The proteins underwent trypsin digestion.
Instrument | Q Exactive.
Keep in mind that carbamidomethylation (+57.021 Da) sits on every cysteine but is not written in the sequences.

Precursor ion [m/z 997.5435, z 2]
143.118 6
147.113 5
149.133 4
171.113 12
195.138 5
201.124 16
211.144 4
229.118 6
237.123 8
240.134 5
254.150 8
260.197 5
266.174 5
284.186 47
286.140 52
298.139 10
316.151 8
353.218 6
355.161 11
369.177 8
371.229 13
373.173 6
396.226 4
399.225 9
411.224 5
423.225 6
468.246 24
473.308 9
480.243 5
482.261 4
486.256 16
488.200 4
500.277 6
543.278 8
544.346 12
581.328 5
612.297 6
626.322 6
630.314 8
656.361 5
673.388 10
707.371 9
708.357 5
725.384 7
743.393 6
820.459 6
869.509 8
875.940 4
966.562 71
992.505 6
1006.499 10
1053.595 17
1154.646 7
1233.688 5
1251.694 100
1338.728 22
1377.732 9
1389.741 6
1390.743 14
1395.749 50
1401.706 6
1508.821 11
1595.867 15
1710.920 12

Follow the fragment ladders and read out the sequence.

In neutral form, the 2+ precursor at m/z 997.5435 has a mass of 1993.072 Da.

The y ladder begins at 19.018 (water plus a proton) and is read from the C-terminus:
y1 147.113: +128.095 = K
y2 260.197: +113.084 = L/I
y? 473.308: +213.111 = a gap, perhaps G + R, or N + V
y? 544.346: +71.038 = A
y? 673.388: +129.042 = E
y? 869.509: +196.121 = a gap, perhaps P + V
y? 966.562: +97.053 = P
y? 1053.595: +87.033 = S
y? 1154.646: +101.051 = T
y? 1251.694: +97.048 = P
y? 1338.728: +87.034 = S
y? 1395.749: +57.021 = G
y? 1508.821: +113.072 = L/I
y? 1595.867: +87.046 = S
The whole peptide (MH+) lies 398.21 above the last y ion, matching a gap (residues unknown)

We read the b series from the N-terminus, starting from a proton (1.007):
b2 171.113: +170.106 = a gap, perhaps A + V, or G + L/I
b3 286.140: +115.027 = D
b4 399.225: +113.085 = L/I
b5 486.256: +87.031 = S
b7 656.361: +170.105 = a gap, perhaps A + V, or G + L/I
b8 743.393: +87.032 = S

So far the sequence reads [gap 170.106]DLSLGSPTSP[gap 196.121]EA[gap 213.111]LK, with masses in place of the unread parts. Each L may be isoleucine.

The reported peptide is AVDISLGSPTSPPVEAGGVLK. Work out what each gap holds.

170.106 Da is AV, whose residues add up to 170.106.
196.121 Da is PV, whose residues add up to 196.121.
213.111 Da is GGV, whose residues add up to 213.111.
Its calculated mass is 1993.073 Da, and the precursor gives 1993.072.

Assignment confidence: 99%
Peak annotations: y1 = 147.113, y2 = 260.197, y5 = 473.308, y6 = 544.346, y7 = 673.388, y9 = 869.509, y10 = 966.562, y11 = 1053.595, y12 = 1154.646, y13 = 1251.694, y14 = 1338.728, y15 = 1395.749, y16 = 1508.821, y17 = 1595.867, b2 = 171.113, b3 = 286.140, b4 = 399.225, b5 = 486.256, b7 = 656.361, b8 = 743.393, y13-H2O = 1233.688, y15-H2O = 1377.732, b5-H2O = 468.246, b6-H2O = 581.328, b8-H2O = 725.384, a2 = 143.118, a4 = 371.229, int(IS) = 201.124, int(DI) = 229.118, int(DIS-H2O) = 298.139, int(DIS) = 316.151, int(SPTS) = 373.173, int(PPVE) = 423.225, int(PTSPP) = 480.243